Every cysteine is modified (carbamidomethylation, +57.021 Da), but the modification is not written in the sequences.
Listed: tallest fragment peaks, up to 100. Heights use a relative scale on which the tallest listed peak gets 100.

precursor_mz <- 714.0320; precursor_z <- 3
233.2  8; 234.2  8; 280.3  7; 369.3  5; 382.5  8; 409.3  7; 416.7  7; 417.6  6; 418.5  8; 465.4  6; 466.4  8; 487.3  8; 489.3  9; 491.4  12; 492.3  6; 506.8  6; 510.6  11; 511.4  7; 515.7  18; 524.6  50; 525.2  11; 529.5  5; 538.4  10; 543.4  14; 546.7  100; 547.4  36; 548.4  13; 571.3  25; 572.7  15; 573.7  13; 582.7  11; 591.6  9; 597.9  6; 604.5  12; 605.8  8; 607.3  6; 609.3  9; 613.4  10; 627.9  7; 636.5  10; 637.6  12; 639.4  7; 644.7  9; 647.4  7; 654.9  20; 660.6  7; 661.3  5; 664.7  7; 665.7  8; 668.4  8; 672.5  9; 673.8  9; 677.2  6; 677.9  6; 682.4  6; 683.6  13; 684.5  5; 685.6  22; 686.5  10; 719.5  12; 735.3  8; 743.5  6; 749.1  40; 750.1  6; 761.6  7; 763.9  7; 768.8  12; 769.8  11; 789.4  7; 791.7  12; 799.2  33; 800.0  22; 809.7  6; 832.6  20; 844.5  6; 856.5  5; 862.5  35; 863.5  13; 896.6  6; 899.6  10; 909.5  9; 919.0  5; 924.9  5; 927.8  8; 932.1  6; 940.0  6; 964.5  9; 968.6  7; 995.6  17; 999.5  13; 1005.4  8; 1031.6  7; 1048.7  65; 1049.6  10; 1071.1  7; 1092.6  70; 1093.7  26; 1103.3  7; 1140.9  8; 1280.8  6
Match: RPGVYTSTWPYLN(deam)WIASK
Chance of being right: 0.99
Error: -2.2 ppm; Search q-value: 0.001; Observed mass: 2139.074 Da; Order not fixed by the main ion series: R1-S7, W14-A16, S17-K18
Assignments: y2 at 234.2, y5 at 604.5, y6 at 719.5, y7 at 832.6, y8 at 995.6, y9 at 1092.6, y9²⁺ at 546.7, b7 at 761.6, b8 at 862.5, b9 at 1048.7, b9²⁺ at 524.6, b11²⁺ at 654.9, b13²⁺ at 768.8, b7-H2O at 743.5, b8-H2O at 844.5, b9-NH3 at 1031.6, b8 isotope at 863.5, b9 isotope at 1049.6, y9 isotope at 1093.7

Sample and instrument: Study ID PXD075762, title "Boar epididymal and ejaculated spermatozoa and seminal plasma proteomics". Taxon: Sus scrofa domesticus. Sample conditions: strain: Pietrain; material: epididymal spermatozoa; health: mature fertile; fraction: gel band 14; extract: SDS extraction, SDS-PAGE in-gel tryptic digest. Peptides were produced with trypsin as the protease. These are CID spectra acquired on LTQ Orbitrap Velos. Low-resolution MS/MS; allow 0.5 m/z on fragment masses.